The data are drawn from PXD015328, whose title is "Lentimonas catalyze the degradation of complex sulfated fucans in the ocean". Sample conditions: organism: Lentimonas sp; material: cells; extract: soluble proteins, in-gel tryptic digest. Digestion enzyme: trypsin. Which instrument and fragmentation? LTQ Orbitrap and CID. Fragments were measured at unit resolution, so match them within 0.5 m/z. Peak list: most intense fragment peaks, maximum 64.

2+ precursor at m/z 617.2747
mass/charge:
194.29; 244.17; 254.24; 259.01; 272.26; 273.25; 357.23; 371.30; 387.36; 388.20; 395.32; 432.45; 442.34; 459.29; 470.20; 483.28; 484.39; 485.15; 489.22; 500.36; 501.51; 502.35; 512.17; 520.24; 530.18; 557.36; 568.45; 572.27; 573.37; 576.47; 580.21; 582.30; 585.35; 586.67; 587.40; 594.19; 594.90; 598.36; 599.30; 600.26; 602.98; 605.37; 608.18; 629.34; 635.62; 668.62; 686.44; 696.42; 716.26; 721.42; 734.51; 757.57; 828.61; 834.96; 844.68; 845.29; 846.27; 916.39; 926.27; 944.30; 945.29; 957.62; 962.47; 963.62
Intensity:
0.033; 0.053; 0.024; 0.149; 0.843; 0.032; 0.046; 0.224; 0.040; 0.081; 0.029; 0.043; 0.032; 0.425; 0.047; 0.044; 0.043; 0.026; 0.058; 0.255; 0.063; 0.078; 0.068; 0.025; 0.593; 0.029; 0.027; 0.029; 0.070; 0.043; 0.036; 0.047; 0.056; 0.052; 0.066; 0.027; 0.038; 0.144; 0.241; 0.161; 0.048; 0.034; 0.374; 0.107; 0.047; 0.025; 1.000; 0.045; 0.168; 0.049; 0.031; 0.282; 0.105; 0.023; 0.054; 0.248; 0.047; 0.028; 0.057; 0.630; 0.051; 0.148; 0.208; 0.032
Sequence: EM[Oxidation]EAAGEEVPR 99%
Chemical formula: C49H80N14O21S
Bond coverage: 8 of 10
Measured neutral mass: 1232.535 Da
Ion assignments: 272.26 y2 +PR, 371.30 y3 +V, 500.36 y4 +E, 629.34 y5 +E, 686.44 y6 +G, 757.57 y7 +A, 828.61 y8 +A, 957.62 y9 +E, 605.37 b6, 962.47 b9 +EEV, 254.24 y2-H2O, 388.20 b3-H2O, 459.29 b4-H2O, 530.18 b5-H2O, 587.40 b6-H2O, 716.26 b7-H2O, 845.29 b8-H2O, 608.18 precursor-H2O²⁺, 501.51 y4+i, 846.27 b8-H2O+i, 963.62 b9+i